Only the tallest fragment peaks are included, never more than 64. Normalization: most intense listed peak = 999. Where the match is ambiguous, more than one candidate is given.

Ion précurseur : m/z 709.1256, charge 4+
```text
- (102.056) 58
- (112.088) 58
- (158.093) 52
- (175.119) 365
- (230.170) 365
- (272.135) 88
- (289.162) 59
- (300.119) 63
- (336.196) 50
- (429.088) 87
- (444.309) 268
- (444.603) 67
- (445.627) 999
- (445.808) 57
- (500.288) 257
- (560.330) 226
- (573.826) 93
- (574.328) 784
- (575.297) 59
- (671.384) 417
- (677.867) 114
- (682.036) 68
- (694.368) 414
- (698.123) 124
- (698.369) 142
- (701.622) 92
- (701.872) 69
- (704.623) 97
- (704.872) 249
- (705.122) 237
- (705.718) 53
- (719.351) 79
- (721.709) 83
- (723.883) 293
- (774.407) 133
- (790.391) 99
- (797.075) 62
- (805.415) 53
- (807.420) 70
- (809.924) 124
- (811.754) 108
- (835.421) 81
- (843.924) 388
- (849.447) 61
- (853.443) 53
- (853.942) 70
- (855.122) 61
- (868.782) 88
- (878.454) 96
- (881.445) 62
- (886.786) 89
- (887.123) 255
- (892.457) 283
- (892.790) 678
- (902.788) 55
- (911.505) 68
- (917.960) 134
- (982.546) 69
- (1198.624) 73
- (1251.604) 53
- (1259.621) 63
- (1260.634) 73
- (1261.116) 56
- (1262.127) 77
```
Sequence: (+229.16)-GSSGGSGAK(+229.16)PSDTASEATRPATLNR
Confidence: 99%
Lower-ranked matches: nothing close
Mods: a TMT 6/10/11-plex tag on the N-terminus and a TMT 6/10/11-plex tag on K9 | Chemical formula: C110[13C]8H199N35[15N]2O43 | Error: +0.0 ppm | Intensity explained: 56% | Cleavages seen: 13 of 24
Matched peaks:
mz,ion
574.328,y5
671.384,y6
694.368,y13²⁺
843.924,y16²⁺
175.119,y1
230.170,tag ion
723.883,b12²⁺
500.288,y9²⁺
887.123,b24³⁺
704.872,p-NH3⁴⁺
705.122,p-NH3⁴⁺+i
917.960,b16²⁺
774.407,b13²⁺
809.924,b14²⁺
790.391,b8
704.623,p-H2O⁴⁺
272.135,y2-NH3
721.709,b19³⁺
719.351,b7
1198.624,y11-NH3
853.942,b15²⁺+i
982.546,y9-NH3
911.505,y8-NH3
682.036,y17³⁺
300.119,internal-PSD
575.297,b5
289.162,y2
112.088,immonium R-NH3
102.056,immonium E
853.443,b15²⁺
705.718,y18³⁺
158.093,y1-NH3
336.196,y6²⁺

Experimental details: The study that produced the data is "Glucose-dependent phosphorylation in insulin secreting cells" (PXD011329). Organism of origin: Rattus norvegicus. Conditions of this sample: strain: INS-1E; material: cell lysate; medium: Krebs-Ringer bicarbonate HEPES buffer; multiplexed conditions: high glucose 16.7 mM and low glucose 2.5 mM at 5, 30 and 60 min. Proteolysis was carried out with trypsin. The measurements were made on LTQ Orbitrap Elite.